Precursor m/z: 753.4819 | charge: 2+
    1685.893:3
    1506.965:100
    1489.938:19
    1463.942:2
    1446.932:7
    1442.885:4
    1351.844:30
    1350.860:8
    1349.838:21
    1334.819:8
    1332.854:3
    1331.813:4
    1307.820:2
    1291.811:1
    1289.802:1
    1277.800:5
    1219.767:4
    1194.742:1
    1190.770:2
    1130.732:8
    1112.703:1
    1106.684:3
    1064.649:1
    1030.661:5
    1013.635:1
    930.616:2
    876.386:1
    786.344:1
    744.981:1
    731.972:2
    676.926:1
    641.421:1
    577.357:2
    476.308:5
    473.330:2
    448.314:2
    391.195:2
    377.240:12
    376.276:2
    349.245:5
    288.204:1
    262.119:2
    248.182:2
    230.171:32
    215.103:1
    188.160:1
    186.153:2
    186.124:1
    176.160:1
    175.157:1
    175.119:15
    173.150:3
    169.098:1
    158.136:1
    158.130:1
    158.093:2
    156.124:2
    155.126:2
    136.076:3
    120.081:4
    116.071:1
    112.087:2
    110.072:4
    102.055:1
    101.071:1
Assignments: 112.087: imm. R-17; 120.081: imm. F; 158.093: y1-17; 175.119: y1; 230.171: intact tag; 288.204: y2; 349.245: a1; 377.240: b1; 448.314: a2; 476.308: b2; 577.357: b3; 1013.635: y7-17; 1030.661: y7; 1112.703: y8-17
Assignment: (+229.16)-FVTGNK(+229.16)ILR
Confidence: 98%
Runners-up: nothing close
Chemical formula: C64[13C]8H122N16[15N]2O16
Share of listed intensity explained: 24%
Cleavages seen: 5 of 8
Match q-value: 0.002
Protein match: Small ribosomal subunit protein uS15 (RPS13, P62277)
Residues: 65-73
Taxon: Homo sapiens
Order not fixed by the main ion series: G4-I7

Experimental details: This sample is of Homo sapiens origin. Conditions of this sample: strain: iPSC line with NKX2-1 GFP and SFTPC tdTomato reporters; material: iPSC-derived alveolar epithelial type 2 cells; genotype: doxycycline-inducible KRAS G12D in AAVS1; extract: whole proteome; tmt mix: doxycycline vs vehicle. The digesting enzyme was trypsin. Recorded on Q Exactive HF-X. Fragment m/z values are singly charged equivalents where a charge could be assigned, and as recorded otherwise.